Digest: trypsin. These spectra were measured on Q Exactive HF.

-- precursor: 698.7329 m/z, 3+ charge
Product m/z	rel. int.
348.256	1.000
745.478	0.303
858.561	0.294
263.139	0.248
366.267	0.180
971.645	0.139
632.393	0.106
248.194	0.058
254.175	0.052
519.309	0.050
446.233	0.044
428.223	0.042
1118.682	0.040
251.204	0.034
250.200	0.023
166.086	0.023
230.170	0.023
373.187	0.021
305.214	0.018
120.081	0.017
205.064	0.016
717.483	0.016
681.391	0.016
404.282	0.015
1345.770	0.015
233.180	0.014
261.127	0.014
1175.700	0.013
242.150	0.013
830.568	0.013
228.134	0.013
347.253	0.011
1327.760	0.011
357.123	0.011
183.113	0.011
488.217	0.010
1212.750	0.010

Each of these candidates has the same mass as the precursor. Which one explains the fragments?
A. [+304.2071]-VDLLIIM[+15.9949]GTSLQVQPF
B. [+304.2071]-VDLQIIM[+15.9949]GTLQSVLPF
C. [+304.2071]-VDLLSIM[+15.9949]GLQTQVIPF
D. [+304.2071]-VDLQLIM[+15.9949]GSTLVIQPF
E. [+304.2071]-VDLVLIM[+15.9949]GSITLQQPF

It is A, [+304.2071]-VDLLIIM[+15.9949]GTSLQVQPF.

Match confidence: 99%
What each peak is:
| m/z | ion |
|---|---|
| 120.08 | imm F |
| 166.09 | y(1) |
| 205.06 | int(M[+15.9949]G) |
| 228.13 | int(QV) |
| 242.15 | int(LQ) |
| 261.13 | int(IM[+15.9949]) |
| 263.14 | y(2) |
| 305.21 | tag ion |
| 373.19 | y(3)-H2O |
| 404.28 | b(1) |
| 519.31 | b(2) |
| 632.39 | b(3) |
| 717.48 | a(4) |
| 745.48 | b(4) |
| 830.57 | a(5) |
| 858.56 | b(5) |
| 971.65 | b(6) |
| 1118.68 | b(7) |
| 1175.70 | b(8) |
| 1212.75 | b(9)-CH4SO |
| 1345.77 | b(10)-H2O |